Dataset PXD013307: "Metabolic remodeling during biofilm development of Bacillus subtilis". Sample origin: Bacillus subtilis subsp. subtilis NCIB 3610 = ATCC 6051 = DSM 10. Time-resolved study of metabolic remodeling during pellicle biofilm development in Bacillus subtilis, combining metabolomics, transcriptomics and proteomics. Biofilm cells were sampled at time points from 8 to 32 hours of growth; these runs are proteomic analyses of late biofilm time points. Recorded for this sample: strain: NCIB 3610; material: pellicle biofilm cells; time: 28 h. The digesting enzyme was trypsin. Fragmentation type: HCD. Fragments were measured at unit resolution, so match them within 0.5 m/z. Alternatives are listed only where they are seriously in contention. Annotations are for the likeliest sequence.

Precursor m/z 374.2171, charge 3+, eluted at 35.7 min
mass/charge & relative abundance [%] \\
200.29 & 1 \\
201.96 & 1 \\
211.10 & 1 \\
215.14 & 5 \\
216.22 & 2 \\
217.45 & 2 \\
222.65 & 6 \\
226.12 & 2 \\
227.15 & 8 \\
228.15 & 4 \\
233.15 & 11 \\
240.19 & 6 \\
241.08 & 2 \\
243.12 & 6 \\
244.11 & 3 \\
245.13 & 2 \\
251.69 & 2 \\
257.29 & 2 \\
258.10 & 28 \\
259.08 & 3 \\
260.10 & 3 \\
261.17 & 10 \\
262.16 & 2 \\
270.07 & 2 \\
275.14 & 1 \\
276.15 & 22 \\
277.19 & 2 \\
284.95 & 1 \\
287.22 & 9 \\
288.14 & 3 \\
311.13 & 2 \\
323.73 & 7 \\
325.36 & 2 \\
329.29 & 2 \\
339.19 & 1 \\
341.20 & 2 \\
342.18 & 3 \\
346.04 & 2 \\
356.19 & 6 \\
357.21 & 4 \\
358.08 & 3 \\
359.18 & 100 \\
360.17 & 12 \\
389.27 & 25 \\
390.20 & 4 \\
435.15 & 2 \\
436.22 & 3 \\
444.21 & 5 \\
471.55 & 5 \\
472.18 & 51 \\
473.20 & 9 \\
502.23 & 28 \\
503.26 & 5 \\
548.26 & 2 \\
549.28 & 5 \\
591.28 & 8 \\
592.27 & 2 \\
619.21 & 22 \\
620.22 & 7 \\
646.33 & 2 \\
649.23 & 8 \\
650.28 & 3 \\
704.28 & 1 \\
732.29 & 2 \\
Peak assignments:
* 227.15 = b2-NH3
* 258.10 = y2-H2O
* 276.15 = y2
* 359.18 = b3
* 360.17 = b3+i
* 389.27 = y3
* 390.20 = y3+i
* 472.18 = b4
* 473.20 = b4+i
* 502.23 = y4
* 503.26 = y4+i
* 619.21 = b5
* 620.22 = b5+i
* 649.23 = y5
* 650.28 = y5+i
* 732.29 = b6
What it could be:
* RSDIFLIEK (confidence 0.99)
Modifications: none | Monoisotopic mass: 1119.6288 Da | Precursor mass error: +0.6 ppm | Explained intensity: 67% | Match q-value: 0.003 | From protein: Ribonuclease J2 (rnjB, O31760) | Position in protein: 410-418 | Species: Bacillus subtilis